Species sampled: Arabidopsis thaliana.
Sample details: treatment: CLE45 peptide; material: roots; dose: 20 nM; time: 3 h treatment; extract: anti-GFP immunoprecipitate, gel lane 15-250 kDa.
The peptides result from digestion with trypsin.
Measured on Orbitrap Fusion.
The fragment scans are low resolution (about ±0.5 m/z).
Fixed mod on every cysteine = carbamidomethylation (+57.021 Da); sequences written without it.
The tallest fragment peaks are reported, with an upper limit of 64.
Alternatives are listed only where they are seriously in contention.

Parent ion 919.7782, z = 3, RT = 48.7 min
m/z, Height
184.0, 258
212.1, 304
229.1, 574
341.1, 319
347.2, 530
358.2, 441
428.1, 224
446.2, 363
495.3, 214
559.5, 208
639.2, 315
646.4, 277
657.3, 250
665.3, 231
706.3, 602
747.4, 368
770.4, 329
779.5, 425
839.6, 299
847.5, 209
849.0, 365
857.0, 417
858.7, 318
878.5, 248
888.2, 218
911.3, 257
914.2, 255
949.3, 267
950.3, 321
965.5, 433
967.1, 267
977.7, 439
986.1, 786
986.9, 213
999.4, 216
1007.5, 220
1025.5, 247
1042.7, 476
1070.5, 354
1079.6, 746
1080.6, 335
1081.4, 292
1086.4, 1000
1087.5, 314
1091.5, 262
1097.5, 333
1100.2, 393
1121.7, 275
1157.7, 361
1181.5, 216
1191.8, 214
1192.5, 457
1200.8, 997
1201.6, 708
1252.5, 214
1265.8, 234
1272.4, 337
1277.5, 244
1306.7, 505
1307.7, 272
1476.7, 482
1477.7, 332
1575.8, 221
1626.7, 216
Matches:
#1 NNESNDISGNHVGININSMTSLVAEK (confidence 0.99)
Molecular formula: C112H185N35O44S
Bonds covered: 17 of 25
Peaks accounted for:
m/z 347.2: y3
m/z 446.2: y4
m/z 559.5: y5
m/z 646.4: y6
m/z 747.4: y7
m/z 878.5: y8
m/z 965.5: y9
m/z 1079.6: y10
m/z 1192.5: y11
m/z 1306.7: y12
m/z 1476.7: y14
m/z 1575.8: y15
m/z 857.0: y16++
m/z 986.1: y19++
m/z 1042.7: y20++
m/z 1200.8: y23++
m/z 229.1: b2
m/z 358.2: b3
m/z 1191.8: y23-H2O++
m/z 212.1: b2-NH3
m/z 341.1: b3-NH3
m/z 428.1: b4-NH3
m/z 657.3: b6-NH3
m/z 888.2: b17-H2O++
m/z 1100.2: y21++ or b21++
m/z 1080.6: y10 13C
m/z 1307.7: y12 13C
m/z 1477.7: y14 13C